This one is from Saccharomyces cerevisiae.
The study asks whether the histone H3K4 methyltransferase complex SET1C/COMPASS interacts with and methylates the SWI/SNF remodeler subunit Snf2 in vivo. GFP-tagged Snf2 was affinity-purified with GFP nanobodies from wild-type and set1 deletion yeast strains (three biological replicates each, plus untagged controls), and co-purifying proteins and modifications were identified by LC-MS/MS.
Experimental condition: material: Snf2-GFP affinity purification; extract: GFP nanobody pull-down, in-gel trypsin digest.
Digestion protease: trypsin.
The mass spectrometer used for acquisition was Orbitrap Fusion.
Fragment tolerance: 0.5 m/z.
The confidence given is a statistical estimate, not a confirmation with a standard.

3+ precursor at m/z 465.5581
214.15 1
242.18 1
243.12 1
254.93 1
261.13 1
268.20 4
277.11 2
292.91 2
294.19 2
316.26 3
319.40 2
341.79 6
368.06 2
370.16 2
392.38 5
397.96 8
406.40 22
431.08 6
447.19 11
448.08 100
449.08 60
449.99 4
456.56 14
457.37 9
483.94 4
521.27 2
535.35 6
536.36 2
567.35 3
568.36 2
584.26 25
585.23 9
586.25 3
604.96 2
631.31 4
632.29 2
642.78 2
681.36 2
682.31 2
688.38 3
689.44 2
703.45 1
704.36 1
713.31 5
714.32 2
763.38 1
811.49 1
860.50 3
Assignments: 268.20 -> b5^2, 341.79 -> b6^2, 406.40 -> b7^2, 535.35 -> b5, 536.36 -> b5 M+1, 584.26 -> y4, 585.23 -> y4 M+1, 682.31 -> b6, 713.31 -> y5, 714.32 -> y5 M+1, 860.50 -> y6
Possible identities:
1) GHVLQFEWHQN, 0.99
Formula: C64H87N19O17
Theoretical neutral mass: 1393.6527 Da
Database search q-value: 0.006
Neutral mass: 1393.652 Da
Termini: one end was not made by the enzyme
Order not shown by the fragments: G1-Q5, W8-N11